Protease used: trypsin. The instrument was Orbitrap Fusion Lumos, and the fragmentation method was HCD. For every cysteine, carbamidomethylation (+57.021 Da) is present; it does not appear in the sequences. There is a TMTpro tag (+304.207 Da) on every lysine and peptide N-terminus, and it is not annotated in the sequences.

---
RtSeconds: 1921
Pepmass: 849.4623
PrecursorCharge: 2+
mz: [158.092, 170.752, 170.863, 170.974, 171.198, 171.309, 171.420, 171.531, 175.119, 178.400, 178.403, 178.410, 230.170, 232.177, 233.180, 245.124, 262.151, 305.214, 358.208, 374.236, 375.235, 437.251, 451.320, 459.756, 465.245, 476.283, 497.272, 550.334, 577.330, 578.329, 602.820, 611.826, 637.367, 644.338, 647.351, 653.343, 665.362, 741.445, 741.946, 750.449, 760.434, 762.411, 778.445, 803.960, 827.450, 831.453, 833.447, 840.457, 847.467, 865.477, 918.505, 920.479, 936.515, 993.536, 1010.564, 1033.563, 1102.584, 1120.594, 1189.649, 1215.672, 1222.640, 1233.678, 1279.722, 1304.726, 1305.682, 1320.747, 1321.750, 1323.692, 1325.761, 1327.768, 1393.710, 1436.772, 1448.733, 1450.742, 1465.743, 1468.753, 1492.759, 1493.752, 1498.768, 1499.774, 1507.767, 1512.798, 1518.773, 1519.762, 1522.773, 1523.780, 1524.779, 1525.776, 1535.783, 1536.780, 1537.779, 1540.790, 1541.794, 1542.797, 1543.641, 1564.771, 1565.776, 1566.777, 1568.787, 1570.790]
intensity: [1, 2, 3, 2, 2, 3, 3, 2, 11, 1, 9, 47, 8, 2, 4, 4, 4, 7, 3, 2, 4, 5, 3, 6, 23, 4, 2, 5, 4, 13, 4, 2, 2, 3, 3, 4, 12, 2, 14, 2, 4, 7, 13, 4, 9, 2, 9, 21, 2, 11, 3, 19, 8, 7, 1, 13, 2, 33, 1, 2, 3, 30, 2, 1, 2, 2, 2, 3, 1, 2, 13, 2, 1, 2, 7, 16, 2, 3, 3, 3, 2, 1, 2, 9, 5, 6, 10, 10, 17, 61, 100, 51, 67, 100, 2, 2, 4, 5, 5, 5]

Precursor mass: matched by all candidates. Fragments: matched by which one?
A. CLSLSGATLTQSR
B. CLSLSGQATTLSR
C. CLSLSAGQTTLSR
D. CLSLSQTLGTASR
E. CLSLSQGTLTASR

Choice C (CLSLSAGQTTLSR). Series b and y, matched ions: 15 for A, 19 for B, 21 for C, 15 for D and 15 for E.

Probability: 99%
Interpreted peaks: 1120.594 y(11), 1233.678 y(12), 465.245 b(1), 840.457 p-H2O++, 920.479 y(9), 1033.563 y(10), 578.329 b(2), 778.445 b(4), 665.362 b(3), 865.477 b(5), 175.119 y(1), 833.447 y(8), 936.515 b(6), 993.536 b(7), 305.214 tag ion, 762.411 y(7), 437.251 a(1), 550.334 a(2), 577.330 y(5), 760.434 b(4)-H2O, 476.283 y(4), 375.235 y(3), 245.124 y(2)-NH3, 262.151 y(2), 647.351 b(3)-H2O, 918.505 b(6)-H2O, 358.208 y(3)-NH3, 1222.640 b(9), 1323.692 b(10), 1215.672 y(12)-H2O, 750.449 a(4), 847.467 b(5)-H2O, 1436.772 b(11), 1305.682 b(10)-H2O, 637.367 a(3), 1102.584 y(11)-H2O, 158.092 y(1)-NH3